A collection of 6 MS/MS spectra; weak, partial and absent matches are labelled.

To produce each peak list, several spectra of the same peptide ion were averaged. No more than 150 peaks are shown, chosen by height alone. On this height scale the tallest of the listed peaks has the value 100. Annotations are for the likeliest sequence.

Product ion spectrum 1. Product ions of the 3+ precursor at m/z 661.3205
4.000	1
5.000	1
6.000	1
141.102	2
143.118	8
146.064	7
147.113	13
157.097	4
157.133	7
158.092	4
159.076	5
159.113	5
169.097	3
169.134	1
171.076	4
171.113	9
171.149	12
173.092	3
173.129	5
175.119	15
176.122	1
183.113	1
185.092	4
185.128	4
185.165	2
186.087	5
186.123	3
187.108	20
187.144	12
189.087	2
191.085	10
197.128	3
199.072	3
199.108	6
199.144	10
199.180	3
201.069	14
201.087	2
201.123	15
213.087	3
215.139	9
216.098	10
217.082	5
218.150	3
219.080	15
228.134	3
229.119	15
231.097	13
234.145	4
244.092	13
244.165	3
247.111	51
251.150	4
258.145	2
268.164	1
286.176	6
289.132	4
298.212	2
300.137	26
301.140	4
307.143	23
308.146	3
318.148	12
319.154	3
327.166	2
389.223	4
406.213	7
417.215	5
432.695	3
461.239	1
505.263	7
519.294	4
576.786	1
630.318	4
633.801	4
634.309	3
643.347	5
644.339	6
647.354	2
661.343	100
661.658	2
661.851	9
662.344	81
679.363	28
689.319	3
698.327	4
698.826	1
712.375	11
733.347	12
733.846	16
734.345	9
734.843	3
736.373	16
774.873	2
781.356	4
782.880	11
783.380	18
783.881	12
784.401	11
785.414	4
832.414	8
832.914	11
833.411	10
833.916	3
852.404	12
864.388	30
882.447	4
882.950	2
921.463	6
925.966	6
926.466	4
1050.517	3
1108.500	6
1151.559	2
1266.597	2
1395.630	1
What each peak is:
mz,ion
147.113,y1 +K
307.143,y2 +C[+57.0215]
406.213,y3 +V
519.294,y4 +L
647.354,y5 +Q
784.401,y6 +H
921.463,y7 +H
461.239,y7(2+)
1050.517,y8 +E
1151.559,y9 +T
1266.597,y10 +N[+0.9840]
633.801,y10(2+)
1395.630,y11 +E
698.327,y11(2+)
733.846,y12(2+) +A
783.380,y13(2+) +V
832.914,y14(2+) +V
882.447,y15(2+) +V
925.966,y16(2+) +S
219.080,b2 +MS
318.148,b3 +V
417.215,b4 +V
289.132,y2-H2O
630.318,y5-NH3
689.319,y11-H2O(2+)
774.873,y13-NH3(2+)
201.069,b2-H2O
300.137,b3-H2O
191.085,a2
389.223,a4
268.164,internal SVV-H2O
286.176,internal SVV
298.212,internal VVV
301.140,b3-H2O isotope
308.146,y2 isotope
319.154,b3 isotope
634.309,y10(2+) isotope
698.826,y11(2+) isotope
734.345,y12(2+) isotope
734.843,y12(2+) 2nd isotope
783.881,y13(2+) isotope
785.414,y6 isotope
833.411,y14(2+) isotope
833.916,y14(2+) 2nd isotope
882.950,y15(2+) isotope
926.466,y16(2+) isotope
Candidate: MSVVVAEN[+0.9840]TEHHQLVC[+57.0215]K [near certain, 99%]
Mods: deamidation on N8 and carbamidomethylation on C16
Formula: C83H136N24O28S2

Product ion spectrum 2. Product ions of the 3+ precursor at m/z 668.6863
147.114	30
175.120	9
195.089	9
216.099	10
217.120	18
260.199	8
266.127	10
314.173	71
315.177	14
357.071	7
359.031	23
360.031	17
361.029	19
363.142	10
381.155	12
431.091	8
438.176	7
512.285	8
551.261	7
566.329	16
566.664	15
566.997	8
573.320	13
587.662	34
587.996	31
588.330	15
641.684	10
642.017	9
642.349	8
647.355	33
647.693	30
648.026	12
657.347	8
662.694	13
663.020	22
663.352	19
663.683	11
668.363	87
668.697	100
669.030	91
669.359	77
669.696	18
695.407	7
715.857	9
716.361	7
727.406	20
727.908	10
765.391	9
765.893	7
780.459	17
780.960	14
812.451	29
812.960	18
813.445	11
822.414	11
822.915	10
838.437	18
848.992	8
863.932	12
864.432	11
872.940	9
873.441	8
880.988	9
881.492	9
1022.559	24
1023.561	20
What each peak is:
mz,ion
147.114,y1 +K
260.199,y2 +I
727.406,y13(2+)
880.988,y16(2+) +HGL
587.662,y16(3+)
381.155,b3 +NEH
438.176,b4 +G
551.261,b5 +L
715.857,b13(2+)
765.391,b14(2+) +V
822.414,b15(2+) +N
872.940,b16(2+) +T
695.407,y13-CH4SO(2+)
848.992,y16-CH4SO(2+)
363.142,b3-H2O
863.932,b16-H2O(2+)
216.099,a2
647.355,precursor-CH4SO(3+)
662.694,precursor-H2O(3+)
663.020,precursor-NH3(3+)
668.697,precursor(3+)
587.996,y16(3+) isotope
588.330,y16(3+) 2nd isotope
647.693,precursor-CH4SO(3+) isotope
648.026,precursor-CH4SO(3+) 2nd isotope
663.352,precursor-NH3(3+) isotope
663.683,precursor-NH3(3+) 2nd isotope
669.030,precursor(3+) isotope
669.359,precursor(3+) 2nd isotope
669.696,precursor(3+) 3rd isotope
716.361,b13(2+) isotope
727.908,y13(2+) isotope
765.893,b14(2+) isotope
822.915,b15(2+) isotope
864.432,b16-H2O(2+) isotope
873.441,b16(2+) isotope
881.492,y16(2+) isotope
Candidate: NEHGLHARPGTM[+15.9949]LVNTIK [near certain, 99%]
Mods: oxidation on M12
Formula: C85H142N28O26S

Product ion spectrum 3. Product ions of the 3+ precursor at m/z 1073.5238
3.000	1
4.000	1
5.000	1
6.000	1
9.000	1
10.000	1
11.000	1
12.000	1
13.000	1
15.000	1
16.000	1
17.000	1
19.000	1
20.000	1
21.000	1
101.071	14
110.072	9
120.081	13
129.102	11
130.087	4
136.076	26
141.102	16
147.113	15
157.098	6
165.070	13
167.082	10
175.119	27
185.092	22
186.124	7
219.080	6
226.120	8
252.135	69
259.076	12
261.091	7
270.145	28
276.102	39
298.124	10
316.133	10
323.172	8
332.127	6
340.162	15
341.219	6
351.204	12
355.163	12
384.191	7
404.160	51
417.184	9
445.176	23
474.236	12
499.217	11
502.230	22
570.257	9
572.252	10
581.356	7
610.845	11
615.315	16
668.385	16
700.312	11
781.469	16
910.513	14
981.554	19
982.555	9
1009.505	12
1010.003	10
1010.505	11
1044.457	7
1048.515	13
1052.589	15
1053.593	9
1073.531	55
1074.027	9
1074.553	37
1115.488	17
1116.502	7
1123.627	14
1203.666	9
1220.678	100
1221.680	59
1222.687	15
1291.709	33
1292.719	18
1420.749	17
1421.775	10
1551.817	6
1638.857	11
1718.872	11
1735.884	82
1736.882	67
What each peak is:
mz,ion
175.119,y1 +R
581.356,y5
668.385,y6 +S
781.469,y7 +I
910.513,y8 +E
981.554,y9 +A
1052.589,y10 +A
1123.627,y11 +A
1220.678,y12 +P
610.845,y12(2+)
1291.709,y13 +A
1420.749,y14 +E
1551.817,y15 +M
1638.857,y16 +S
1735.884,y17 +P
276.102,b2 +M[+15.9949]Q
404.160,b3 +Q
572.252,b5 +PA
700.312,b6 +Q
1044.457,b10
1115.488,b11 +A
1203.666,y12-NH3
1718.872,y17-NH3
259.076,b2-NH3
340.162,b3-CH4SO
1073.531,precursor(3+)
157.098,internal PS-CO
167.082,internal PS-H2O
185.092,internal PS
219.080,internal SM
226.120,internal QP
252.135,internal PAT-H2O
261.091,internal ME
270.145,internal PAT
298.124,internal PSM-H2O
316.133,internal PSM
332.127,internal MEA
384.191,internal PAQS
445.176,internal PSME
499.217,internal PAQSN[+0.9840]
570.257,internal PAQSN[+0.9840]A
101.071,Imm-Q
110.072,Imm-H
982.555,y9 isotope
1053.593,y10 isotope
1116.502,b11 isotope
1221.680,y12 isotope
1222.687,y12 2nd isotope
1292.719,y13 isotope
1421.775,y14 isotope
1736.882,y17 isotope
Candidate: M[+15.9949]QQPAQSN[+0.9840]AAAPATVPSMEAPAAAEISGHIVR [near certain, 99%]
Mods: oxidation on M1 and deamidation on N8
Formula: C135H220N40O47S2

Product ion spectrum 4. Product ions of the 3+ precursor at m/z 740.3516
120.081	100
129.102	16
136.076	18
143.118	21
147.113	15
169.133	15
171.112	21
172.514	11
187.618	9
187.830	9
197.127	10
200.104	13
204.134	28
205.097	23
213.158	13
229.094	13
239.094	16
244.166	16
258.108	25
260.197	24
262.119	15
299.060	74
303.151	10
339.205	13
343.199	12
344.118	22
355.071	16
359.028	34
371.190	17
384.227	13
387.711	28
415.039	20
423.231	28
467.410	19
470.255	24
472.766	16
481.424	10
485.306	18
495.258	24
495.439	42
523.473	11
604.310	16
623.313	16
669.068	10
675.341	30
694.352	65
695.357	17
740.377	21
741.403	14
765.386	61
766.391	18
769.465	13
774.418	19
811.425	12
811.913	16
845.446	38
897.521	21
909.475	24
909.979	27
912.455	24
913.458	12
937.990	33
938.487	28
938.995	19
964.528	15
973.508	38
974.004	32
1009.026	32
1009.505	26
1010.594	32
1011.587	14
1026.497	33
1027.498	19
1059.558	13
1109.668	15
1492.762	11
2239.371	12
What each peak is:
mz,ion
147.113,y1 +K
204.134,y2 +G
495.258,y4 +YQ
623.313,y5 +Q
694.352,y6 +A
765.386,y7 +A
912.455,y8 +F
229.094,b2 +NN
344.118,b3 +D
129.102,y1-H2O
120.081,Imm-F
136.076,Imm-Y
695.357,y6 isotope
766.391,y7 isotope
913.458,y8 isotope
Candidate: NNDFFGLVDGLN[+0.9840]FAAQYQGK [toss-up, 45%] / NN[+0.9840]DFFGLVDGLNFAAQYQGK [long shot, 25%] / N[+0.9840]NDFFGLVDGLNFAAQYQGK [long shot, 20%]
Positional isomers that this scan does not fully resolve.

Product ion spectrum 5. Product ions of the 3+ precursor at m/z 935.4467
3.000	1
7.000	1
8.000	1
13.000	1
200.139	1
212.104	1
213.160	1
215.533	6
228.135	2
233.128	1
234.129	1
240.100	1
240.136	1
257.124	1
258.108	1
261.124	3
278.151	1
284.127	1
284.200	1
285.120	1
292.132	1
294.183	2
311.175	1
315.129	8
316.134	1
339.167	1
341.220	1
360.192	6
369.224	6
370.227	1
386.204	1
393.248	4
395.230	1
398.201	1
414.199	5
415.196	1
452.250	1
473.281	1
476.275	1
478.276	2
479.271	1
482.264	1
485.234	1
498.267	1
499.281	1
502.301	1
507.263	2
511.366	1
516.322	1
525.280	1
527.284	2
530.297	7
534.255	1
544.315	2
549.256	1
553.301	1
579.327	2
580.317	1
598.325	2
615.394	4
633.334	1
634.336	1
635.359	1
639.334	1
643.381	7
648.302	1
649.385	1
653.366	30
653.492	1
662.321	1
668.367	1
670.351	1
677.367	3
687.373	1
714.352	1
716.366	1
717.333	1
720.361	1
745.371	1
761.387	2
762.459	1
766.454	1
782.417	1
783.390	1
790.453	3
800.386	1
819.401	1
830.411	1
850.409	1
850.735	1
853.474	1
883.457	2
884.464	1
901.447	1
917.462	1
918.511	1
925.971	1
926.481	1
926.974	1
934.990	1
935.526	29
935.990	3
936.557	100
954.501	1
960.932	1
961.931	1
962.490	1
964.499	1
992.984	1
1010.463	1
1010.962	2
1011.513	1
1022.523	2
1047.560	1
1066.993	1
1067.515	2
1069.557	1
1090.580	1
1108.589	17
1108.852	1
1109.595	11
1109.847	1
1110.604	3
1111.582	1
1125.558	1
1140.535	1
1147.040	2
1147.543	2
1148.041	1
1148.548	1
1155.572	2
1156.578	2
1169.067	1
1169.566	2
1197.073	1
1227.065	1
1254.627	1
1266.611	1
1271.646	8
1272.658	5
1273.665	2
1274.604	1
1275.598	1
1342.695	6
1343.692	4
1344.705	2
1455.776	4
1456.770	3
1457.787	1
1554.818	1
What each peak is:
mz,ion
369.224,y3 +PPR
498.267,y4 +E
668.367,y6 +GI
783.390,y7 +N[+0.9840]
687.373,b7
1140.535,y11-NH3
285.120,b3-H2O
398.201,b4-H2O
485.234,b5-H2O
670.351,b7-NH3
800.386,b8-H2O
370.227,y3 isotope
Candidate: NSTLSALMPSETSSQISN[+0.9840]ATN[+0.9840]GIEPPR [toss-up, 55%]

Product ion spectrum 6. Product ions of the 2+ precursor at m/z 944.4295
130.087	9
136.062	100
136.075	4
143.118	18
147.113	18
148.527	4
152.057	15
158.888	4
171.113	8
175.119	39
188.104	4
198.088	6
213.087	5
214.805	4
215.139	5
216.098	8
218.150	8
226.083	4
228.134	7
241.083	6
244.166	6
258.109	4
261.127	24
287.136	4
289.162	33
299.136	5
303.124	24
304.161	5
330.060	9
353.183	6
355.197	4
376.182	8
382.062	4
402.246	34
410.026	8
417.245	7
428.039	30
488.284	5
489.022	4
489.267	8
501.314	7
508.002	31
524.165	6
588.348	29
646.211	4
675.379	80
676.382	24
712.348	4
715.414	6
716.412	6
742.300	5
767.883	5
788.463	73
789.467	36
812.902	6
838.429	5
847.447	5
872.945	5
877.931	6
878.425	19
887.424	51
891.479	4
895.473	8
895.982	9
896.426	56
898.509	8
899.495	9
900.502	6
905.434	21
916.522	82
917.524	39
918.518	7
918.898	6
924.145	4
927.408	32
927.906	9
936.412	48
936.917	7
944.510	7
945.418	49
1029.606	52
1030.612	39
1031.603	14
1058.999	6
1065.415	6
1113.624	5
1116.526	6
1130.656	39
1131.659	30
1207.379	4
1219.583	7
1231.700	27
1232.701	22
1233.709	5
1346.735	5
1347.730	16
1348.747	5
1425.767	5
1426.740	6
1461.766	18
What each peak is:
mz,ion
175.119,y1 +R
289.162,y2 +N
402.246,y3 +L
501.314,y4 +V
588.348,y5 +S
675.379,y6 +S
788.463,y7 +L
916.522,y8 +Q
1029.606,y9 +L
1130.656,y10 +T
1231.700,y11 +T
1346.735,y12 +D
1461.766,y13 +N[+0.9840]
898.509,y8-H2O
899.495,y8-NH3
1113.624,y10-NH3
215.139,internal TL
228.134,internal LN
676.382,y6 isotope
789.467,y7 isotope
900.502,y8-NH3 isotope
917.524,y8 isotope
918.518,y8 2nd isotope
1030.612,y9 isotope
1031.603,y9 2nd isotope
1131.659,y10 isotope
1232.701,y11 isotope
1233.709,y11 2nd isotope
Candidate: MT[+79.9663]NN[+0.9840]DTTLQLSSVLNR [very likely, 85%] / MT[+79.9663]N[+0.9840]NDTTLQLSSVLNR [long shot, 15%]
Positional isomers that this scan does not fully resolve.
Mods: phosphorylation on T2 and deamidation on N4
Formula: C73H127N22O32PS

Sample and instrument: The analysed material came from Escherichia coli. Ion dissociation was performed by HCD.